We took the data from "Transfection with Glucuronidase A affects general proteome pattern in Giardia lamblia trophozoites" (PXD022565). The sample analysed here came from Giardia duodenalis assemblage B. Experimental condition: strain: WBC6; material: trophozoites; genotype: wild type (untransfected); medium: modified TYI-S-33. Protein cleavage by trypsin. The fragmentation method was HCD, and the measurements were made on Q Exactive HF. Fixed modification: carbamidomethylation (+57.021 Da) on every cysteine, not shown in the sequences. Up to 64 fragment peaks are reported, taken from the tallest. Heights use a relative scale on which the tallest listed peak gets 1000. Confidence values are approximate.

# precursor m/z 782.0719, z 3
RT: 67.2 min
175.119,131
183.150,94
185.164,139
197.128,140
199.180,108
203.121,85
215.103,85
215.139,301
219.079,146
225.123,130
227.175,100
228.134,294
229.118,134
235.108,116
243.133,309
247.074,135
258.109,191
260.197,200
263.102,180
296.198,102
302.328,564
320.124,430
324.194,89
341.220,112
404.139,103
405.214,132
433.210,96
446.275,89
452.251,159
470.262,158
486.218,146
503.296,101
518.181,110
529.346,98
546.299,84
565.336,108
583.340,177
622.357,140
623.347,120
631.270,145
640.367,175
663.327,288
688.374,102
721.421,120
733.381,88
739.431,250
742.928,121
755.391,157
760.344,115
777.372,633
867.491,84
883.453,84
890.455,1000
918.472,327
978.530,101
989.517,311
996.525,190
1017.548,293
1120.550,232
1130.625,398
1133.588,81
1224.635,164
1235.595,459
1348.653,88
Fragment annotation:
260.197	y(2)
446.275	y(3)
503.296	y(4)
663.327	y(5)
777.372	y(6)
890.455	y(7)
989.517	y(8)
1120.550	y(9)
1235.595	y(10)
1348.653	y(11)
243.133	b(2)
470.262	b(4)
583.340	b(5)
640.367	b(6)
739.431	b(7)
867.491	b(8)
996.525	b(9)
1224.635	b(11)
760.344	y(6)-NH3
225.123	b(2)-H2O
324.194	b(3)-H2O
452.251	b(4)-H2O
565.336	b(5)-H2O
622.357	b(6)-H2O
623.347	b(6)-NH3
721.421	b(7)-H2O
978.530	b(9)-H2O
215.139	a(2)
219.079	internal DM-CO
228.134	internal VQ
229.118	internal ID
247.074	internal DM
258.109	internal QE
341.220	internal LVQ
404.139	internal CGW
486.218	internal QEID
518.181	internal NCGW
ID: ELVQLGVQEIDMVINCGWLK
Confidence in the match: firm
Monoisotopic mass: 2343.1967 Da
Precursor error: -1.2 ppm
Explained intensity: 63%
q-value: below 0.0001
From protein: deoxyribose-phosphate aldolase (QR46_3879, A0A132NPX8)
Location: 116-135
Precursor neutral mass: 2343.194 Da